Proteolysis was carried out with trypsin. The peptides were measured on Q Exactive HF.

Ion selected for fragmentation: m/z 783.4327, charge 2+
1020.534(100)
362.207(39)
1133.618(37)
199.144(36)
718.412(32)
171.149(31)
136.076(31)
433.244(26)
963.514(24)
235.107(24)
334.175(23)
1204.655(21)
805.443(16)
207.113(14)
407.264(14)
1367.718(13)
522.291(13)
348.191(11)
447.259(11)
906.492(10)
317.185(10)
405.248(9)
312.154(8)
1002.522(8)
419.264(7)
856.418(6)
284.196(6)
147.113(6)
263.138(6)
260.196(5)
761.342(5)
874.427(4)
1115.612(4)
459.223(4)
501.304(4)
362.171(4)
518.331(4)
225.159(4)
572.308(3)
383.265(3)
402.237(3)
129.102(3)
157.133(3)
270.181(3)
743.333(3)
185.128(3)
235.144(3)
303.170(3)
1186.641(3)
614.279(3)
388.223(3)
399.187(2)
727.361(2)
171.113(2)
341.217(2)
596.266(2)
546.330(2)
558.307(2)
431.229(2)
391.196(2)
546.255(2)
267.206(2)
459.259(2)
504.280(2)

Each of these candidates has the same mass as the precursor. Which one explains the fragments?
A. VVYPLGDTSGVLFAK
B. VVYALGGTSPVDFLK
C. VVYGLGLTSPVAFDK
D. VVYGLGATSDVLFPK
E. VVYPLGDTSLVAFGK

Option B.

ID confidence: 0.99
Fragment annotation:
ion	m/z
y1	147.113
y2	260.196
y3	407.264
y4	522.291
y6	718.412
y7	805.443
y8	906.492
y9	963.514
y10	1020.534
y11	1133.618
y12	1204.655
y13	1367.718
b2	199.144
b3	362.207
b4	433.244
b5	546.330
y1-H2O	129.102
y4-H2O	504.280
y10-H2O	1002.522
y11-H2O	1115.612
y11-H2O++	558.307
y12-H2O	1186.641
a2	171.149
a4	405.248
a5	518.331
AL-CO internal	157.133
LG internal	171.113
AL internal	185.128
YA-CO internal	207.113
YA internal	235.107
VY-CO internal	235.144
VY internal	263.138
PVD internal	312.154
VYA internal	334.175
YAL internal	348.191
VDF internal	362.171
SPVD internal	399.187
VYAL internal	447.259
PVDF internal	459.223
PVDFL internal	572.308
imm. Y	136.076